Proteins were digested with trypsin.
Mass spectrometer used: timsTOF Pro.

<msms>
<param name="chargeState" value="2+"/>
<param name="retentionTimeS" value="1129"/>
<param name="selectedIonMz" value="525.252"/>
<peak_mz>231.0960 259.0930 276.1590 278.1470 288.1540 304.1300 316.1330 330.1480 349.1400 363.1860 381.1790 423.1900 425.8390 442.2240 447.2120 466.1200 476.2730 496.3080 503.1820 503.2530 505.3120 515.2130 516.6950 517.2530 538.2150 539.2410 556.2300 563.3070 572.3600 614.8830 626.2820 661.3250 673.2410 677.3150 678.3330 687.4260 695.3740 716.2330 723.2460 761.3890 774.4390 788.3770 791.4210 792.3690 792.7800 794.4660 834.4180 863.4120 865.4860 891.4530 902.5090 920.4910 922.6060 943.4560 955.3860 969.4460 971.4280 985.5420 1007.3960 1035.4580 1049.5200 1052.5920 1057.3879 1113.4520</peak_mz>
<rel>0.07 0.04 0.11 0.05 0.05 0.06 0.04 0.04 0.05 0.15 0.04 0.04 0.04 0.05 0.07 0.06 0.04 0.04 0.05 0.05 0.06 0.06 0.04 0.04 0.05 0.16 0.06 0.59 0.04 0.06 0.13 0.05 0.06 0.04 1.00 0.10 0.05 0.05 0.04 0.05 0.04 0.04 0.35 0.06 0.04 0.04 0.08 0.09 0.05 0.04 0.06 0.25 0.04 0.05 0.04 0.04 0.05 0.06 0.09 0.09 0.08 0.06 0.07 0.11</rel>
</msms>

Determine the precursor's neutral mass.
The value is 1048.489 Da, the product of (m/z − 1.00728) and 2.

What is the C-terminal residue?
The residue is lysine (K).

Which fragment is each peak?
276.1590 y2+, 363.1860 y3+, 476.2730 y4+, 563.3070 y5+, 678.3330 y6+, 791.4210 y7+, 259.0930 b2+, 556.2300 b5-H2O+, 231.0960 a2+, 288.1540 int(SLS)

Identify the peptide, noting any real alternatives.
EEIDSLSEK
Probability: 0.99
Other possibilities: n/a

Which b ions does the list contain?
b2.

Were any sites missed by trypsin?
Missed cleavages: none.

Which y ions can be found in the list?
y2, y3, y4, y5, y6 and y7.